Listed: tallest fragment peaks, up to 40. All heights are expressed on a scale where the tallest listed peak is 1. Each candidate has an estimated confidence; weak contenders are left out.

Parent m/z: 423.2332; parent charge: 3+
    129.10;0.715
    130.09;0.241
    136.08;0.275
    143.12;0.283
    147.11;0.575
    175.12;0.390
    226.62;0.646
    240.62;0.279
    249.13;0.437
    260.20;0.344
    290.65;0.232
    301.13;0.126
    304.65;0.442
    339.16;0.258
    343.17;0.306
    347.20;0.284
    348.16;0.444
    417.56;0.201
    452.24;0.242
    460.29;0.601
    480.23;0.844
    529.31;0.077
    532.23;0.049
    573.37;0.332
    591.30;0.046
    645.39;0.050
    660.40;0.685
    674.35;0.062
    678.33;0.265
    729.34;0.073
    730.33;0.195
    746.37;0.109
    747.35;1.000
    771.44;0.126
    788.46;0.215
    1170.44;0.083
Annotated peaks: 175.12 [y(1)+ +R], 347.20 [y(3)+ +AT], 460.29 [y(4)+ +L], 573.37 [y(5)+ +L], 660.40 [y(6)+ +S], 788.46 [y(7)+ +Q], 343.17 [b(3)+ +RDA], 480.23 [b(4)+ +H], 240.62 [b(4)++], 304.65 [b(5)++ +Q], 348.16 [b(6)++ +S], 771.44 [y(7)-NH3+], 339.16 [b(6)-H2O++], 452.24 [a(4)+], 417.56 [parent-NH3+++]
Suggested sequence: RDAHQSLLATR
Estimated probability: 99%
Modifications: none; Elemental formula: C52H90N20O17; Theoretical neutral mass: 1266.6793 Da; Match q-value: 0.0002; Protein: Pyruvate carboxylase, mitochondrial (PC, P11498); Protein positions: 571-581; Termini: one end was not made by the enzyme; Order taken from the database: R1-A3, A9-T10

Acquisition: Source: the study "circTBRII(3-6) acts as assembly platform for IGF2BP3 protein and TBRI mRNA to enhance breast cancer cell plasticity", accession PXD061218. The sample was obtained from Homo sapiens. Sample conditions: strain: MDA-MB-231; material: cell lysate; extract: RNA pull-down with biotinylated antisense probe, on-bead tryptic digest. Peptides were generated by digestion with trypsin. The fragmentation method was HCD, and the measurements were made on Orbitrap Exploris 480.